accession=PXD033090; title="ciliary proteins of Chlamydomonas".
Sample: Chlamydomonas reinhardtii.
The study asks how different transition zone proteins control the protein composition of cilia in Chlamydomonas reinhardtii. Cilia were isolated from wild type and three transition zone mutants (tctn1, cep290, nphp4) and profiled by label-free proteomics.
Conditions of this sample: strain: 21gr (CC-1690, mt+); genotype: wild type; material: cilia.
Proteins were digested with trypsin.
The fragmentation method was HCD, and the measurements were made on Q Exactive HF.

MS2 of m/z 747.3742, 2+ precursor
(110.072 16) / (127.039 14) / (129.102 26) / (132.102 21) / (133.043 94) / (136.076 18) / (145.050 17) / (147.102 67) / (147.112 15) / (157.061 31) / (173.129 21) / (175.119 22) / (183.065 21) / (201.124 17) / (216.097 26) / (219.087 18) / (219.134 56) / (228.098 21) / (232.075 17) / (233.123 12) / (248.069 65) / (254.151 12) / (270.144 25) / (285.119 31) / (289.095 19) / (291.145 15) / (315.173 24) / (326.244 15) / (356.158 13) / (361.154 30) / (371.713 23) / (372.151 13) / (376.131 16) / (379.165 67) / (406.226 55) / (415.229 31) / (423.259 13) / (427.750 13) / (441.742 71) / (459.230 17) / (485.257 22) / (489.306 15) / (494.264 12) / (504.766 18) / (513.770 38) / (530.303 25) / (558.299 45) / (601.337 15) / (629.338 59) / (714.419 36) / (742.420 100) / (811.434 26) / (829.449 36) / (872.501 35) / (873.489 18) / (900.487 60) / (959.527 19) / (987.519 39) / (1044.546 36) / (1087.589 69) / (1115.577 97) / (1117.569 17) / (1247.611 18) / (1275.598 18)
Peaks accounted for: y1 +L = 132.102 | y2 +S = 219.134 | y3 +C[Carbamidomethyl] = 379.165 | b5 = 459.230 | b6 +V = 558.299 | b7 +A = 629.338 | b8 +L = 742.420 | b8++ = 371.713 | b9 +S = 829.449 | b9++ = 415.229 | b10 +A = 900.487 | b11 +S = 987.519 | b11++ = 494.264 | b12 +G = 1044.546 | b13 +A = 1115.577 | b14 +C[Carbamidomethyl] = 1275.598 | y2-H2O = 201.124 | y3-H2O = 361.154 | b9-H2O = 811.434 | b9-H2O++ = 406.226 | b10-H2O++ = 441.742 | b11-H2O++ = 485.257 | b12-H2O++ = 513.770 | a6 = 530.303 | a7 = 601.337 | a11 = 959.527 | a13 = 1087.589 | a14 = 1247.611 | int(ASG) = 216.097 | int(AC[Carbamidomethyl]) = 232.075 | int(C[Carbamidomethyl]S) = 248.069 | int(GAC[Carbamidomethyl]) = 289.095 | immonium C(cam) = 133.043
Rank 1: RGSGTVALSASGAC[Carbamidomethyl]SL
How sure: 99%
Modified residues: carbamidomethylation on C14
Chemical formula: C59H104N20O23S
Calculated monoisotopic mass: 1492.7304 Da
Share of listed intensity explained: 68%
Bonds covered: 11 of 15
Observed mass: 1492.734 Da